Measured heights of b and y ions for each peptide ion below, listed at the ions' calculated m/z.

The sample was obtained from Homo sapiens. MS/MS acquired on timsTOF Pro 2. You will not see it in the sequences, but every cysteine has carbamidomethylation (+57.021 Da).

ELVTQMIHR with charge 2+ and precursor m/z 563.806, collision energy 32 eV
```
243.134 (444) [b2]
312.178 (404) [y2]
342.202 (437) [b3]
425.262 (364) [y3]
443.250 (558) [b4]
556.302 (694) [y4]
684.361 (658) [y5]
702.349 (643) [b6]
785.409 (999) [y6]
884.477 (834) [y7]
997.561 (213) [y8]
```

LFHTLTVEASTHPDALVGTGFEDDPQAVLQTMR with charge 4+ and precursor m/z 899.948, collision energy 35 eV
```
407.207 (845) [y3]
522.287 (999) [y9(2+)]
535.266 (661) [y4]
579.800 (283) [y10(2+)]
612.350 (467) [b5]
648.350 (249) [y5]
701.835 (756) [y12(2+)]
747.418 (467) [y6]
812.466 (482) [b7]
818.455 (338) [y7]
867.446 (552) [b16(2+)]
882.915 (557) [y16(2+)]
916.981 (751) [b17(2+)]
946.514 (353) [y8]
996.015 (790) [b19(2+)]
1012.546 (323) [b9]
1024.526 (611) [b20(2+)]
1043.567 (616) [y9]
1158.594 (263) [y10]
1273.620 (418) [y11]
1277.608 (631) [b24(2+)]
```

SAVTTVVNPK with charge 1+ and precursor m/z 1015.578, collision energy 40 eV
```
358.208 (527) [y3]
457.277 (657) [y4]
556.345 (452) [y5]
559.309 (999) [b6]
657.393 (965) [y6]
658.377 (862) [b7]
758.441 (363) [y7]
772.420 (588) [b8]
```